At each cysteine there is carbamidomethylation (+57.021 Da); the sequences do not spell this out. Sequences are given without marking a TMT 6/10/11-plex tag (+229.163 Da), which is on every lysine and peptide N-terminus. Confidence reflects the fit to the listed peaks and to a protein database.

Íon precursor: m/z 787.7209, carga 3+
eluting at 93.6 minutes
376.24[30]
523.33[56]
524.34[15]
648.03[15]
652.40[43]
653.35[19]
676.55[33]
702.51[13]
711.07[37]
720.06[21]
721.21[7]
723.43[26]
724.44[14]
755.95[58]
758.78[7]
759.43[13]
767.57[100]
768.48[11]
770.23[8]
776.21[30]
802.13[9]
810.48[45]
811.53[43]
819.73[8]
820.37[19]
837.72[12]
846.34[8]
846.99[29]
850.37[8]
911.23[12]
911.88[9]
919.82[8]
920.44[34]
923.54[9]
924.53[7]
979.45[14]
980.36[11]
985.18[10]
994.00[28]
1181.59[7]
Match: VM[Oxidation]NMEESNNGSLSAEFK [0.55] or VMNM[Oxidation]EESNNGSLSAEFK [0.40]
From protein: Signal transducer and activator of transcription 3 (STAT3, P40763) | Residues: 393-409 | Protein's organism: Homo sapiens
Assignments (best match):
376.24	y1
523.33	y2
652.40	y3
723.43	y4
810.48	y5
923.54	y6
1181.59	y9
850.37	b5
979.45	b6
648.03	b9++
676.55	b10++
720.06	b11++
776.21	b12++
819.73	b13++
919.82	b15++
711.07	b11-H2O++
767.57	b12-H2O++
846.34	b14-H2O++
524.34	y2 iso1
653.35	y3 iso1
724.44	y4 iso1
980.36	b6 iso1

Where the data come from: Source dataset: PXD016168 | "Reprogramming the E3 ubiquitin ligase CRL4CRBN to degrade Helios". Species sampled: Homo sapiens. Sample conditions: run type: fraction series; strain: Jurkat; material: cells; health: T-cell acute lymphoblastic leukemia cell line; time: 4 hours; tmt channels: vehicle (DMSO) x3, ALV1 1 µM, ALV2 1 µM; fraction: 2. Proteolysis: trypsin. The instrument in this experiment was Orbitrap Fusion Lumos; ions were fragmented by CID. MS2 resolution: low (0.5 m/z tolerance).